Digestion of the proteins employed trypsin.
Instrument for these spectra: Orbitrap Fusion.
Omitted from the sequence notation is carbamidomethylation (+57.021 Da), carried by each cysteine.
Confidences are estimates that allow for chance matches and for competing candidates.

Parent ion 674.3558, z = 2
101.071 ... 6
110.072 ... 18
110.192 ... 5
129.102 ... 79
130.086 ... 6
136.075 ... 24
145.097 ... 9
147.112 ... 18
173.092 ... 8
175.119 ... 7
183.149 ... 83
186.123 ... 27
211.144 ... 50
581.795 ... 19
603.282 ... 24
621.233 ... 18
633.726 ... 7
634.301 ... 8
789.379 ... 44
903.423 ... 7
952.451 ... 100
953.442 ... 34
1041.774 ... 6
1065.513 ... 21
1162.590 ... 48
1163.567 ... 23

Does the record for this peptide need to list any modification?
Modifications to report: none.

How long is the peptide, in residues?
Its length is 12 residues.

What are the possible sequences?
GKPIYSVNEANR (0.99)

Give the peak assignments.
imm(Y) = 136.075 | y1 = 175.119 | int. PI-CO = 183.149 | b2 = 186.123 | int. PI = 211.144 | y10²⁺ = 581.795 | y5 = 603.282 | y7 = 789.379 | y8 = 952.451 | y9 = 1065.513 | y10 = 1162.590

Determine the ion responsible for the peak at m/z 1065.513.
The signal at m/z 1065.513 is annotated y9: the last 9 residues (IYSVNEANR), charge 1+.